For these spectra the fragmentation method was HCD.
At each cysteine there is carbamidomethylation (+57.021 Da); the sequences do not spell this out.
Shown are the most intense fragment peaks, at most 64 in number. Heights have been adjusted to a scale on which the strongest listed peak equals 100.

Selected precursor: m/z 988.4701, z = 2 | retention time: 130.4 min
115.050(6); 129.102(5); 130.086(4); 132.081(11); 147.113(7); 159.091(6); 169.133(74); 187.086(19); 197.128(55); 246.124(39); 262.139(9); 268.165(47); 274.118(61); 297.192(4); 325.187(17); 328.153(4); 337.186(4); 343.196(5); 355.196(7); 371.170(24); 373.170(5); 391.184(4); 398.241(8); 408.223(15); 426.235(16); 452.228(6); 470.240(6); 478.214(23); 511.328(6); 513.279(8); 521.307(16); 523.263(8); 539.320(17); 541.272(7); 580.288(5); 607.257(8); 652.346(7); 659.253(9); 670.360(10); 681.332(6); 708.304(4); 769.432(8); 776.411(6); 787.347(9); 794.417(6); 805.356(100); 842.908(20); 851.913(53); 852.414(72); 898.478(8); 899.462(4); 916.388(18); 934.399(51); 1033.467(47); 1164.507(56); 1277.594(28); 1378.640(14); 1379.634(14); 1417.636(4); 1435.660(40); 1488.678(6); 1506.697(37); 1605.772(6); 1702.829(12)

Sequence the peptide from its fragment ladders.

From precursor m/z 988.4701 and charge 2+, the neutral mass comes to 1974.926 Da.

y series, C-terminal end first, starting from the mass of water plus a proton (19.018):
y1 147.113: +128.095 = K
y2 262.139: +115.026 = D
y3 391.184: +129.045 = E
y4 478.214: +87.030 = S
y5 607.257: +129.043 = E
y6 708.304: +101.047 = T
y7 805.356: +97.052 = P
y8 934.399: +129.043 = E
y9 1033.467: +99.068 = V
y10 1164.507: +131.040 = M
y11 1277.594: +113.087 = L/I
y12 1378.640: +101.046 = T
y13 1435.660: +57.020 = G
y14 1506.697: +71.037 = A
y15 1605.772: +99.075 = V
y16 1702.829: +97.057 = P
Gap from the last y ion to MH+: 273.10 = a gap consistent with C(+57.02) + L/I, or S + W

From the N-terminus, the b series, with one proton (1.007) as its origin:
b2 274.118: +273.111 = a gap consistent with C(+57.02) + L/I, or S + W
b3 371.170: +97.052 = P
b4 470.240: +99.070 = V
b5 541.272: +71.032 = A

What the steps support is (273.111 Da)PVAGTLMVEPTESEDK; they leave the rest open. I and L are not distinguished.

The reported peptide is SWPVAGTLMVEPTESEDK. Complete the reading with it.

SW weighs 273.111, for the gap of 273.111.
Peptide mass: 1974.924 Da (calculated).

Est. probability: 99%
Assigned peaks: [(147.113, "y1"), (262.139, "y2"), (391.184, "y3"), (478.214, "y4"), (607.257, "y5"), (708.304, "y6"), (805.356, "y7"), (934.399, "y8"), (1033.467, "y9"), (1164.507, "y10"), (1277.594, "y11"), (1378.640, "y12"), (1435.660, "y13"), (1506.697, "y14"), (1605.772, "y15"), (1702.829, "y16"), (851.913, "y16(2+)"), (274.118, "b2"), (371.170, "b3"), (470.240, "b4"), (541.272, "b5"), (129.102, "y1-H2O"), (130.086, "y1-NH3"), (373.170, "y3-H2O"), (787.347, "y7-H2O"), (916.388, "y8-H2O"), (1488.678, "y14-H2O"), (842.908, "y16-H2O(2+)"), (452.228, "b4-H2O"), (523.263, "b5-H2O"), (580.288, "b6-H2O"), (681.332, "b7-H2O"), (794.417, "b8-H2O"), (246.124, "a2"), (513.279, "a5"), (169.133, "internal PV-CO"), (197.128, "internal PV"), (268.165, "internal PVA"), (325.187, "internal PVAG"), (328.153, "internal EPT"), (343.196, "internal AGTL"), (426.235, "internal PVAGT"), (539.320, "internal PVAGTL"), (659.253, "internal PTESED"), (159.091, "Imm-W"), (852.414, "y16(2+) M+1"), (1379.634, "y12 M+1")]